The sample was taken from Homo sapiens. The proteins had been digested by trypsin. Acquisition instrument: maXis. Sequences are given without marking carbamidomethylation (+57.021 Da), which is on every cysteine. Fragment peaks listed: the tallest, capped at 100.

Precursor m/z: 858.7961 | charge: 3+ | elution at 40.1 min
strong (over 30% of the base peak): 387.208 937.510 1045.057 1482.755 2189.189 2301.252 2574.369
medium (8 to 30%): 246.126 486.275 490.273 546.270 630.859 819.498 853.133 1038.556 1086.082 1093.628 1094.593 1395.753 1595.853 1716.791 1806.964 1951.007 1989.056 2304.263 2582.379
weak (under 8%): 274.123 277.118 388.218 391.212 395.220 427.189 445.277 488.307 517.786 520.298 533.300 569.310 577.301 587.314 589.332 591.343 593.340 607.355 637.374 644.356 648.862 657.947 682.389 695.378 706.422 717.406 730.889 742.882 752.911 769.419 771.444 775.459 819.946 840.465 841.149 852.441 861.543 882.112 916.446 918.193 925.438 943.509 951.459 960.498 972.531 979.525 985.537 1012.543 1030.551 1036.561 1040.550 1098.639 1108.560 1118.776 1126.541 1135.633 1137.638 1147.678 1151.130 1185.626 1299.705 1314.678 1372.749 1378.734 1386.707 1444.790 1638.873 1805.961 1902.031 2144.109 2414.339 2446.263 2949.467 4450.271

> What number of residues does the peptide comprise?
Residue count: 24.

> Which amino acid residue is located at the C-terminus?
Lysine, K.

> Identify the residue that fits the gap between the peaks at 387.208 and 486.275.
The difference is 99.067, which corresponds to valine (V), residue mass 99.068.

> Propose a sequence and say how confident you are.
CLLVTLAAHLPAEFTPAVHASLDK - very strong

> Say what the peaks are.
246.126 a2
274.123 b2
277.118 int. EF
387.208 b3
486.275 b4
490.273 b9^2
533.300 y5
569.310 b5-18
587.314 b5
630.859 b12^2
682.389 b6-18
695.378 b13^2
769.419 y7
771.444 b7
840.465 y8
937.510 y9
985.537 y19-18^2
1012.543 b19-18^2
1038.556 y10
1045.057 y20^2
1086.082 y21-17^2
1094.593 y21^2
1151.130 y22^2
1185.626 y11
1314.678 y12
1482.755 y14
1595.853 y15
1805.961 b17
1806.964 b17 iso1
2301.252 y22
2414.339 y23
2574.369 precursor

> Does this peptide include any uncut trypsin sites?
Count: 0.

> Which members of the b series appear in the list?
b2, b3, b4, b5, b7, b9, b12, b13 and b17.

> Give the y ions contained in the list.
y5, y7, y8, y9, y10, y11, y12, y14, y15, y20, y21, y22 and y23.

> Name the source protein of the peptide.
Hemoglobin subunit alpha (HBA1, P69905), residues 105 to 128.